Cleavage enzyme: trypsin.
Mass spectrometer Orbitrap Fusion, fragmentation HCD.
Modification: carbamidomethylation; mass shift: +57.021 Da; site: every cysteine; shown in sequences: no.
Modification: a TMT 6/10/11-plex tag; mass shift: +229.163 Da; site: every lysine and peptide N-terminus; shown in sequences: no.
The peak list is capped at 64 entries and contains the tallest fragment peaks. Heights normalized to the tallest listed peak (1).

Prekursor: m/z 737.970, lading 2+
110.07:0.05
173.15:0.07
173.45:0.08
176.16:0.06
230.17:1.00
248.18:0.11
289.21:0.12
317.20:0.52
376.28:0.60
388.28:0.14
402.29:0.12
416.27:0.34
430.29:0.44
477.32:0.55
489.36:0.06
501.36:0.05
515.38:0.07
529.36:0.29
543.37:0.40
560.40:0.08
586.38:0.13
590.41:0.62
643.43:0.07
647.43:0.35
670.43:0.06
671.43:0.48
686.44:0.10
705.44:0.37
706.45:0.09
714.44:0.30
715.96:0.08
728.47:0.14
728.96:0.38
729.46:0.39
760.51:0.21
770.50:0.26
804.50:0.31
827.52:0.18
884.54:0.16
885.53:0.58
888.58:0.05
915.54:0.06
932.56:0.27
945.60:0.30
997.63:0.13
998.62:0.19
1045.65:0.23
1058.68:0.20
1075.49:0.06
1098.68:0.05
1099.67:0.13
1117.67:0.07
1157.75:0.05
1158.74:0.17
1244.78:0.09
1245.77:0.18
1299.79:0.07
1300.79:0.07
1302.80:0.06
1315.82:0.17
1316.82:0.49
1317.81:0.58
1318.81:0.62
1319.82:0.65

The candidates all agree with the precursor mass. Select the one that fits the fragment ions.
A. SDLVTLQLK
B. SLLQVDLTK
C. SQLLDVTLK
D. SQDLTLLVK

Answer: B
b and y ion matches: 6 for A, 16 for B, 9 for C and 4 for D.

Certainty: confident, 99%
Labelled peaks: cleaved tag (230.17), a1 (289.21), b1 (317.20), y1 (376.28), a2 (402.29), b2 (430.29), y2 (477.32), a3 (515.38), b3 (543.37), y3 (590.41), a4 (643.43), b4 (671.43), y4 (705.44), precursor-H2O 2+ (728.96), precursor-H2O 2+ isotope (729.46), b5 (770.50), y5 (804.50), b6 (885.53), y6-NH3 (915.54), y6 (932.56), b7 (998.62), y7 (1045.65), b8 (1099.67), y8 (1158.74)
Another precursor seems to contribute: SVLGQLGITK/2 at m/z 737.48, with b2 (416.27), b3 (529.36), b4 (586.38), y4 (647.43), b5 (714.44), y5 (760.51), b6 (827.52), b7 (884.54), y6 (888.58), y7 (945.60), b8 (997.63), y8 (1058.68), b9 (1098.68), y9 (1157.75)